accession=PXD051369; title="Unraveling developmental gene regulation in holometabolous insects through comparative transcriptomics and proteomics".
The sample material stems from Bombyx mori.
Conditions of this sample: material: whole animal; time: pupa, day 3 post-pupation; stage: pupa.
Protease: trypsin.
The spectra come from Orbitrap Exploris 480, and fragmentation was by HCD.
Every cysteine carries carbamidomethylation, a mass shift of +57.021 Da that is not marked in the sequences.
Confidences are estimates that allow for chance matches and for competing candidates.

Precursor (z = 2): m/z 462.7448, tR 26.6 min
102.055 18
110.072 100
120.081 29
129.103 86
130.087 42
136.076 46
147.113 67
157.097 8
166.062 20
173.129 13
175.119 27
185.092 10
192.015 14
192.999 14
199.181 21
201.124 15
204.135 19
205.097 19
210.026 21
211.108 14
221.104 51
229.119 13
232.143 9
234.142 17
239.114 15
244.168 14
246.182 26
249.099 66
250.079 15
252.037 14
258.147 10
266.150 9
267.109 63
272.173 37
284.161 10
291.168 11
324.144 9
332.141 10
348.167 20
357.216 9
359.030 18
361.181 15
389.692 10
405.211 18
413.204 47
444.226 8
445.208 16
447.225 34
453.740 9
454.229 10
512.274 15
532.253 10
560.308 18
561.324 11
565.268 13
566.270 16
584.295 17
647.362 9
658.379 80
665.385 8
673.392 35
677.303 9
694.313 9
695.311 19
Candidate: EHPSVEVK (confidence 98%)
Mods: none; Calculated mass: 923.4712 Da; Matched intensity: 47%; Bond coverage: 4 of 7; From protein: Uncharacterized protein (A0A8R2AM72); Protein's organism: Bombyx mori; Stretches of unproven order: E1-H2, S4-E6
Assignments: 110.072 -> imm H, 129.103 -> y1-H2O, 658.379 -> y6, 147.113 -> y1, 249.099 -> b2-H2O, 267.109 -> b2, 413.204 -> int(PSVE), 130.087 -> y1-NH3, 246.182 -> y2, 102.055 -> a1, 512.274 -> int(PSVEV), 239.114 -> a2, 561.324 -> y5, 454.229 -> prec-NH3++, 532.253 -> b5-H2O, 389.692 -> b7++, 284.161 -> int(PSV), 453.740 -> prec-H2O++, 357.216 -> y3-H2O, 266.150 -> int(PSV-H2O)